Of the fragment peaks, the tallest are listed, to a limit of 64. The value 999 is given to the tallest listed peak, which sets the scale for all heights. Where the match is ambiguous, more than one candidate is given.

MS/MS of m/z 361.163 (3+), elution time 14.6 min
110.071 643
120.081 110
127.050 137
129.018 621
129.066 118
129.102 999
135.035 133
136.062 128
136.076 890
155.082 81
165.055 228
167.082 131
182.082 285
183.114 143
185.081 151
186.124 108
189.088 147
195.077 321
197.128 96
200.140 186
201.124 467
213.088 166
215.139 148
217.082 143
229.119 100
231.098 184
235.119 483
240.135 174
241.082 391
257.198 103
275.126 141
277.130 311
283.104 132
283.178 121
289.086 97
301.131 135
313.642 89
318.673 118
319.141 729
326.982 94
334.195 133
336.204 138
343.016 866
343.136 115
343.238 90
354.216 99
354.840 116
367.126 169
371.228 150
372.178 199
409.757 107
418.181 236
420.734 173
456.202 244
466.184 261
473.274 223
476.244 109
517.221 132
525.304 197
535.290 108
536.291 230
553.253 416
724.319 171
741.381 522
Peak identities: 110.071 (H immonium) | 136.076 (Y immonium) | 182.082 (y1) | 201.124 (a2) | 229.119 (b2) | 277.130 (y4^2) | 301.131 (y2-18) | 319.141 (y2) | 372.178 (internal PHH) | 418.181 (y7-18^2) | 456.202 (y3) | 553.253 (y4) | 724.319 (y6)
Match: VEEGNPHHY
Confidence in the match: 0.99
PTMs: none; Chemical formula: C47H64N14O16; Intensity explained: 32%; Bond coverage: 6 of 8; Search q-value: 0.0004; Protein match: rRNA-processing protein UTP23 homolog (UTP23, Q9BRU9); Protein's organism: Homo sapiens; Observed mass: 1080.467 Da; Order taken from the database: V1-E2, G4-N5

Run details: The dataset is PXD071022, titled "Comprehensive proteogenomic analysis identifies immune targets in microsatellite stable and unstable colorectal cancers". Species: Homo sapiens. Sample conditions: material: primary tumor tissue (colon); clinical group: colorectal signet ring cell carcinoma; extract: HLA class I peptides (W6/32 immunoprecipitation). Note that the peptides were measured with no protease digestion. Spectra from Orbitrap Ascend.